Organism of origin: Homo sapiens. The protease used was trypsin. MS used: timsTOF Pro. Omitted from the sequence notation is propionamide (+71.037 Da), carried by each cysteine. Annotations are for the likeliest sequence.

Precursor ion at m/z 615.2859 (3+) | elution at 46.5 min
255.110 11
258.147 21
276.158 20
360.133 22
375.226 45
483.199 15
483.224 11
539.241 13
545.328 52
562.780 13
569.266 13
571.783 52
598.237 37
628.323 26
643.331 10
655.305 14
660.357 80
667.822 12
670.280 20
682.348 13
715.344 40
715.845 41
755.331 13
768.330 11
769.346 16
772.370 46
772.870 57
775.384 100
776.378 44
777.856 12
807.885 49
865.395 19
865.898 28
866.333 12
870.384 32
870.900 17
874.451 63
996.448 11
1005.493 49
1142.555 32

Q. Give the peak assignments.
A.
* 258.15 = y2-H2O+
* 276.16 = y2+
* 360.13 = internal ANC
* 375.23 = y3+
* 483.20 = internal HMVD
* 539.24 = internal NCIH
* 545.33 = y5+
* 562.78 = y10-H2O++
* 571.78 = y10++
* 628.32 = y11++
* 643.33 = y6-NH3+
* 660.36 = y6+
* 715.34 = y12++
* 715.85 = y12++ isotope
* 772.37 = y13++
* 772.87 = y13++ isotope
* 775.38 = y7+
* 807.89 = y14++
* 865.40 = y15++
* 865.90 = y15++ isotope
* 874.45 = y8+
* 1005.49 = y9+
* 1142.56 = y10+

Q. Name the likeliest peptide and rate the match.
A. NDANCIHMVDN[Deamidated]GIVEK [99%]

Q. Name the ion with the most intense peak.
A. Peak m/z 775.384 -> y7+: the last 7 residues (DNGIVEK), charge 1+.

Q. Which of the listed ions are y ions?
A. y2, y3, y5, y6, y7, y8, y9, y10, y11, y12, y13, y14 and y15.